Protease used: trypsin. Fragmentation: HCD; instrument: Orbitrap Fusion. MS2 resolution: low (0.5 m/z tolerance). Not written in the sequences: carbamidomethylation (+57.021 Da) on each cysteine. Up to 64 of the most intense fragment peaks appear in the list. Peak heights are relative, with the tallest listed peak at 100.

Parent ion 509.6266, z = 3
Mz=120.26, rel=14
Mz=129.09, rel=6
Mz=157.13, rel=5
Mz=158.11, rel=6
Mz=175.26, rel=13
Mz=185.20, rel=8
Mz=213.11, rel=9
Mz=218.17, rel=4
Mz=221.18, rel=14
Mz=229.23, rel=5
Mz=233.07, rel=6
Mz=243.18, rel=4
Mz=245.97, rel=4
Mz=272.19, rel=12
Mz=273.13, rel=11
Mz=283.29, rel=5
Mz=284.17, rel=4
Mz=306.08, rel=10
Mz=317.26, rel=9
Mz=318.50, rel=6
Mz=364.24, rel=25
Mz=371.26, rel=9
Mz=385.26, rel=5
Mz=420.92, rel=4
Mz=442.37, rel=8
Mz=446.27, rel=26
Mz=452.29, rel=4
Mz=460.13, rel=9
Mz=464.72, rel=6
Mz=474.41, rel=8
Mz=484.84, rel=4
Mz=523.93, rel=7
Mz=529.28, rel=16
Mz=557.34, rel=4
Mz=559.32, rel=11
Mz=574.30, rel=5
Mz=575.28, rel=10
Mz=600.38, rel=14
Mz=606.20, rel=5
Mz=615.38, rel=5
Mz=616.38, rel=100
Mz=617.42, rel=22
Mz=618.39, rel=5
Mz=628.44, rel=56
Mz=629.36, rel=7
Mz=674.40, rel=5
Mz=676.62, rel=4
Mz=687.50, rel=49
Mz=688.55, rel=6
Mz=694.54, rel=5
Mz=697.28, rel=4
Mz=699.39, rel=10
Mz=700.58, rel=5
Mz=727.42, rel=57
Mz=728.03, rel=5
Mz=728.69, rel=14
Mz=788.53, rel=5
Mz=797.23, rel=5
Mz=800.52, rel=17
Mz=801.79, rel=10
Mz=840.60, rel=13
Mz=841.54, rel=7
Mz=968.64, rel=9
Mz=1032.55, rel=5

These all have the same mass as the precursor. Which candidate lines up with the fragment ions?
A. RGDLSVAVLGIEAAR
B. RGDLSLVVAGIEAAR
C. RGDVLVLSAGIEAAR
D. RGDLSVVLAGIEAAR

Answer: D

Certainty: confident
Peak labels: 129.09 -> a1 | 157.13 -> y1-18 | 158.11 -> y1-17 | 175.26 -> y1 | 229.23 -> y2-17 | 317.26 -> y3 | 364.24 -> b7^2+ | 420.92 -> b8^2+ | 442.37 -> b4 | 446.27 -> y4 | 484.84 -> b10^2+ | 529.28 -> b5 | 559.32 -> y5 | 616.38 -> y6 | 617.42 -> y6 13C | 628.44 -> b6 | 629.36 -> b6 13C | 687.50 -> y7 | 688.55 -> y7 13C | 727.42 -> b7 | 800.52 -> y8 | 840.60 -> b8 | 841.54 -> b8 13C | 968.64 -> b10